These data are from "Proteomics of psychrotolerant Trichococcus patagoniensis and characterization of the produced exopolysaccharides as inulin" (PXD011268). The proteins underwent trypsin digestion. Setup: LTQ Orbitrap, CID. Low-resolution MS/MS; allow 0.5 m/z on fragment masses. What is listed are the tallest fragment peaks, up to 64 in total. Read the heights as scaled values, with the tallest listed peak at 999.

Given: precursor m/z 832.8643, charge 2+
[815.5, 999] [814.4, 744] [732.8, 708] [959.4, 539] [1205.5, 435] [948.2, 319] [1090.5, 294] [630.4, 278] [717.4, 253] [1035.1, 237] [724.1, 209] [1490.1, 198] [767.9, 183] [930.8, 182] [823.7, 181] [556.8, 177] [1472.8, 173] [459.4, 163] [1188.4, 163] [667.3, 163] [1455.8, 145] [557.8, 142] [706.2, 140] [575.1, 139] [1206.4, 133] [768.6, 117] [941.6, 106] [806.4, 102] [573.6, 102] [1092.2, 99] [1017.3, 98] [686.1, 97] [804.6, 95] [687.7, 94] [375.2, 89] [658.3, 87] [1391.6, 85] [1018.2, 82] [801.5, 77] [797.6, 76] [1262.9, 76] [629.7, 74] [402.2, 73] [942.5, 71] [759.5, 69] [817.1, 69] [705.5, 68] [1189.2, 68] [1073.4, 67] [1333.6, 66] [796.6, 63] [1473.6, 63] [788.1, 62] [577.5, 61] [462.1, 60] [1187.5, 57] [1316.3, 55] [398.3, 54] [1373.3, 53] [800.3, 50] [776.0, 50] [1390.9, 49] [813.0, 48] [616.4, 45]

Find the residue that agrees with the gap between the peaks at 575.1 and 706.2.
Observed 131.1, residue mass 131.0, matched to methionine (M).

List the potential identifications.
AEMQDMQNSGNGQVR
ID confidence: confident, 99%
Competing matches: n/a

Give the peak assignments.
y(13)++ at 732.8; y(9) at 959.4; y(11) at 1205.5; b(8) at 948.2; y(10) at 1090.5; y(6) at 630.4; y(7) at 717.4; parent-H2O++ at 823.7; y(4) at 459.4; b(11)-H2O or y(11)-NH3 at 1188.4; y(12)++ at 667.3; b(6) at 706.2; b(5) at 575.1; b(10) at 1092.2; b(9)-H2O at 1017.3; y(12)-H2O++ at 658.3; b(13) at 1391.6; y(14)++ at 797.6; y(3) at 402.2; y(10)-NH3 at 1073.4; y(12) at 1333.6; y(11)-H2O at 1187.5; b(13)-H2O at 1373.3

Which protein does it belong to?
Large ribosomal subunit assembly factor BipA (bipA, A0A2T5IRC9), residues 428 to 442.

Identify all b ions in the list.
b5, b6, b8, b10 and b13.

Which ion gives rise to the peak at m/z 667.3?
You are looking at y(12)++ at m/z 667.3, which corresponds to the last 12 residues (QDMQNSGNGQVR), charge 2+.

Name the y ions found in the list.
y3, y4, y6, y7, y9, y10, y11, y12, y13 and y14.